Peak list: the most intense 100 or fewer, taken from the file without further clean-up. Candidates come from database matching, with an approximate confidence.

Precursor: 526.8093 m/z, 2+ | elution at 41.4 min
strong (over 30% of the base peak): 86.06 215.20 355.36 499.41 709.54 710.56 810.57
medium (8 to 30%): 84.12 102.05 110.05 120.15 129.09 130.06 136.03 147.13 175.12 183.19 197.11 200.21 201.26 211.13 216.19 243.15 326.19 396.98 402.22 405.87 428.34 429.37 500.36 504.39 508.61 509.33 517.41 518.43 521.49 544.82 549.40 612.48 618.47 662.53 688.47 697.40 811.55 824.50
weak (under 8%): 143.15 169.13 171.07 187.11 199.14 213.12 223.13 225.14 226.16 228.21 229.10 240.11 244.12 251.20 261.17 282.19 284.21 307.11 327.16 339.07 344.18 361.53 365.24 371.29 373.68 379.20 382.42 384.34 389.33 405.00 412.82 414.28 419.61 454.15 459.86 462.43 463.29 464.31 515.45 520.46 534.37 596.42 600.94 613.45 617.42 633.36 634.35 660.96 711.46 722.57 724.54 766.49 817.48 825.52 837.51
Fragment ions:
  175.12 y1 +R
  371.29 y3 +PV
  428.34 y4 +G
  499.41 y5 +A
  612.48 y6 +I
  709.54 y7 +P
  355.36 y7²⁺
  810.57 y8 +T
  405.87 y8²⁺
  243.15 b2 +EI
  344.18 b3 +T
  225.14 b2-H2O
  326.19 b3-H2O
  102.05 a1
  215.20 a2
  86.06 imm. L/I
  500.36 y5 isotope
  613.45 y6 isotope
  710.56 y7 isotope
  811.55 y8 isotope
Hits:
1. EITPIAGPVR (confidence 99%)
Precursor mass error: +1.4 ppm; Matched intensity: 49%; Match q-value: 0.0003; Protein's organism: Toxoplasma gondii; Measured neutral mass: 1051.604 Da; Residues the ladder does not order: E1-I2, P8-V9

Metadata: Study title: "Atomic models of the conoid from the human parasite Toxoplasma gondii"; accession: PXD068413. Source organism: Toxoplasma gondii. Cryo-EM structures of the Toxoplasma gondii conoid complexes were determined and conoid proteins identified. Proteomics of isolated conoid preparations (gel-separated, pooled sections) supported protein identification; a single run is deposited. Digestion: trypsin. Acquisition instrument: Orbitrap Eclipse. The fragment scans are low resolution (about ±0.5 m/z).